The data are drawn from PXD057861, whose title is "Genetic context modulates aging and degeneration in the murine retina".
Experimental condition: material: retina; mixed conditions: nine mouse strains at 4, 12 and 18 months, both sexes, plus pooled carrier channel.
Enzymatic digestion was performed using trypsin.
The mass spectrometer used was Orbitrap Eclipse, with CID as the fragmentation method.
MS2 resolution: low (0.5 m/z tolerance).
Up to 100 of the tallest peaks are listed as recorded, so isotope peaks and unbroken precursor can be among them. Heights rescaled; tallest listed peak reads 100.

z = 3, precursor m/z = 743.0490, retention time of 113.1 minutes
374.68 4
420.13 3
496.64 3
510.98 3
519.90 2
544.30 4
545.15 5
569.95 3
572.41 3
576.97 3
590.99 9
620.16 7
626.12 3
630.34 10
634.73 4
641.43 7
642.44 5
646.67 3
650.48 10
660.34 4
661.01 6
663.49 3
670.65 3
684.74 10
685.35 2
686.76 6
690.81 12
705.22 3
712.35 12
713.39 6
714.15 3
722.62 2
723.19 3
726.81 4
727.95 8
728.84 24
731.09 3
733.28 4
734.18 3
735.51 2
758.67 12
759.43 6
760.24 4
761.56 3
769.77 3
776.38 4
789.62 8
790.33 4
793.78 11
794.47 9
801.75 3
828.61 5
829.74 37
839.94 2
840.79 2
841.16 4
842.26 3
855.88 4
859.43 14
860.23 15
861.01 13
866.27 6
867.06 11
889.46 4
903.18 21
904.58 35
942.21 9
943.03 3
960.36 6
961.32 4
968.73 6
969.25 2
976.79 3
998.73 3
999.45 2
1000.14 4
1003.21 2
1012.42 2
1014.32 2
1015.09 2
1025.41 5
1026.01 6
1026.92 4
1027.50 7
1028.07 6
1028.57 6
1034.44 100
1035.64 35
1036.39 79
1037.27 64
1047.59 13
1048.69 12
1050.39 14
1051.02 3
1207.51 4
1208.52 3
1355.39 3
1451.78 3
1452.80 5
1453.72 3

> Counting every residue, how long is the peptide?
It has 16 residues.

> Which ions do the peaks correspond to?
| m/z | ion |
|---|---|
| 641.43 | y5+ |
| 712.35 | y6+ |
| 859.43 | y7+ |
| 960.36 | y8+ |
| 1047.59 | y9+ |
| 1207.51 | y10+ |
| 1451.78 | y12+ |
| 904.58 | y15++ |
| 420.13 | b1+ |
| 590.99 | b7++ |
| 684.74 | b9++ |
| 758.67 | b10++ |
| 793.78 | b11++ |
| 829.74 | b12++ |
| 903.18 | b13++ |
| 713.39 | y6+ iso1 |
| 961.32 | y8+ iso1 |
| 1208.52 | y10+ iso1 |

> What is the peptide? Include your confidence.
(tmtpro)-DRTVPFC(cam)STFAAFFTR
Conf.: high

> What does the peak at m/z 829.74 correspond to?
Ion: b12++. m/z: 829.74. Corresponds to the first 12 residues (DRTVPFCSTFAA), charge 2+.

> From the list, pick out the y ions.
y5, y6, y7, y8, y9, y10, y12 and y15.